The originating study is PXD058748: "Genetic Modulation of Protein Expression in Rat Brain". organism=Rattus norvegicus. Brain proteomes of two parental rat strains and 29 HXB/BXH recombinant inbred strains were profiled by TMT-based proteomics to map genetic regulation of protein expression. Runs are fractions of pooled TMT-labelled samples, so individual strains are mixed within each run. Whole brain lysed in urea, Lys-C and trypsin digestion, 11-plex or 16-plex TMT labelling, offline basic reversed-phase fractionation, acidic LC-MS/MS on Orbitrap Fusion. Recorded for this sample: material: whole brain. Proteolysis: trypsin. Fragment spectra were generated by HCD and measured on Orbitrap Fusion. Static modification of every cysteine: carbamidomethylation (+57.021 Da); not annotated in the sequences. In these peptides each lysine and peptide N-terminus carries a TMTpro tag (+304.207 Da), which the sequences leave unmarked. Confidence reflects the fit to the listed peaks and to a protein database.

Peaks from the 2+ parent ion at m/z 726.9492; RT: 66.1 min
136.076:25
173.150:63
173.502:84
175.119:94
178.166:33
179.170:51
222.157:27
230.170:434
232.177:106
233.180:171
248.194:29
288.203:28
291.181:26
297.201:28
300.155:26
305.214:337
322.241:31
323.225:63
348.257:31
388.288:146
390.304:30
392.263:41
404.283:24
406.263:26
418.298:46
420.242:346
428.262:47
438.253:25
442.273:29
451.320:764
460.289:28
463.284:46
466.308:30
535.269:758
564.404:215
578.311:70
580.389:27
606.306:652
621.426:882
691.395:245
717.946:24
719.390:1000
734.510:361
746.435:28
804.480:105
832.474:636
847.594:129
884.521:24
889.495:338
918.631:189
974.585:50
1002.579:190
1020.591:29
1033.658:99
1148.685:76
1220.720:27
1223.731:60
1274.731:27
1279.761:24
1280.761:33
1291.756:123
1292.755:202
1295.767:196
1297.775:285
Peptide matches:
#1 DDALIGLK [high, 99%]
PTMs: only the fixed ones | Chemical formula: C53[13C]14H115N11[15N]4O19 | Monoisotopic mass: 1451.8845 Da | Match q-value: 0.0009 | Species: Rattus norvegicus | Neutral mass: 1451.884 Da | Stretches of unproven order: none
Labelled peaks: 451.32 = y1, 564.40 = y2, 621.43 = y3, 734.51 = y4, 847.59 = y5, 918.63 = y6, 1033.66 = y7, 420.24 = b1, 535.27 = b2, 606.31 = b3, 719.39 = b4, 832.47 = b5, 889.50 = b6, 1002.58 = b7, 578.31 = a3, 691.40 = a4, 804.48 = a5, 974.59 = a7, 717.95 = prec-H2O²⁺, 300.16 = internal DAL, 305.21 = intact tag